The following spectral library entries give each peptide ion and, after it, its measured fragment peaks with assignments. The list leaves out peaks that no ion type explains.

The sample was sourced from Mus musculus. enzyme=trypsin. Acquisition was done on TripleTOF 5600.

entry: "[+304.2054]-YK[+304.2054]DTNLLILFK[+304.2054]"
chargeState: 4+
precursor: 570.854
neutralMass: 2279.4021
mz_values: [136.073, 305.208, 440.279, 450.787, 451.313, 468.270, 598.378, 606.843, 649.374, 672.388, 711.466, 763.422, 785.487, 824.545, 1015.592, 1116.626, 1230.687, 1315.767, 1343.763, 1456.859, 1569.921]
intensity_values: [11, 19, 7, 9, 63, 17, 58, 6, 4, 52, 22, 5, 4, 8, 25, 5, 100, 21, 10, 29, 6]
assignment: ["Imm-Y", "intact tag", "a1", "b2 2+", "y1", "b1", "y2", "b5-H2O 2+", "int K[+304.2054]DT", "b6 2+", "y3", "int K[+304.2054]DTN", "b8 2+", "y4", "b3", "b4", "b5", "a6", "b6", "b7", "b8"]
Est. probability: 0.99

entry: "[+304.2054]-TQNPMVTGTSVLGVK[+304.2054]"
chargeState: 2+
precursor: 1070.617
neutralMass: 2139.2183
mz_values: [229.099, 406.258, 451.315, 516.310, 534.319, 550.390, 607.405, 620.361, 630.362, 631.325, 648.360, 720.492, 745.414, 859.429, 876.450, 958.497, 975.529, 1058.556, 1061.618, 1062.088, 1064.678, 1076.589, 1133.608, 1165.701, 1234.643, 1264.787, 1303.660, 1402.731, 1420.736, 1492.875]
intensity_values: [6, 22, 70, 14, 33, 11, 47, 10, 8, 9, 100, 17, 11, 8, 41, 6, 58, 7, 17, 8, 17, 12, 7, 24, 20, 7, 9, 7, 14, 33]
assignment: ["int PM", "b1", "y1", "b2-H2O", "b2", "y2", "y3", "a3", "b3-H2O", "b3-NH3", "b3", "y4", "b4", "b5-NH3", "b5", "b6-NH3", "b6", "b7-H2O", "precursor-H2O 2+", "precursor-NH3 2+", "y8", "b7", "b8", "y9", "b9", "y10", "b10-H2O", "b11-H2O", "b11", "y12"]
Est. probability: 0.99